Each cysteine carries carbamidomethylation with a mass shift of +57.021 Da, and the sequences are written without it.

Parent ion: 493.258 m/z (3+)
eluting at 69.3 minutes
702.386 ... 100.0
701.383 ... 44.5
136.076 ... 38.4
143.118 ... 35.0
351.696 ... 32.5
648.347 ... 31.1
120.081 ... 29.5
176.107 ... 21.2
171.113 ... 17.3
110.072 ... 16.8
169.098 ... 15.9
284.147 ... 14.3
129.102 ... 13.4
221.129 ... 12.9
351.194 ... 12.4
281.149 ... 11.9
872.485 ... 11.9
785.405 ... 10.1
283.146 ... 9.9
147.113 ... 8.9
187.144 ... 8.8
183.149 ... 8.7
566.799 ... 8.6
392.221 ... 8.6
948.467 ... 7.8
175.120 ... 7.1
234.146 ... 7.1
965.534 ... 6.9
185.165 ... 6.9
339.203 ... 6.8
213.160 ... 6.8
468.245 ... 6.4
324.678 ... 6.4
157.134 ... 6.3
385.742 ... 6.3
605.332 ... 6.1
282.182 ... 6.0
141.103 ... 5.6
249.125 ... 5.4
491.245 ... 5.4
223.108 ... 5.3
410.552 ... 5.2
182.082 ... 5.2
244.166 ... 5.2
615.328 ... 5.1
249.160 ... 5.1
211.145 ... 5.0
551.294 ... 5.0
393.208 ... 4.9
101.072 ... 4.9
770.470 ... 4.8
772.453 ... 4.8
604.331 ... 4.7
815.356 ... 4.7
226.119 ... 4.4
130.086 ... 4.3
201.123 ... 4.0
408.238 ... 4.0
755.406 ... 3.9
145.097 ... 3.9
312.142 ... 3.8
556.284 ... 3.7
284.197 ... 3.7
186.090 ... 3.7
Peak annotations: 110.07 [immonium H], 120.08 [immonium F], 136.08 [immonium Y], 175.12 [y1], 221.13 [a2], 249.13 [b2], 282.18 [internal PAI], 324.68 [y5^2], 393.21 [y6^2], 410.55 [y10^3], 551.29 [y4], 566.80 [y9^2], 615.33 [y10^2], 648.35 [y5], 785.41 [y6], 948.47 [y7]
Likeliest peptide: FTPAIYHPNVYR
Certainty: fairly confident, 95%
Next best: none found
Modifications: none | Formula: C71H100N18O17 | Theoretical neutral mass: 1476.7514 Da | Matched intensity: 27% | Bond coverage: 7 of 11 | Order not fixed by the main ion series: F1-T2, A4-I5, N9-Y11

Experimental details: Protein digestion was performed with trypsin. Fragmented by HCD.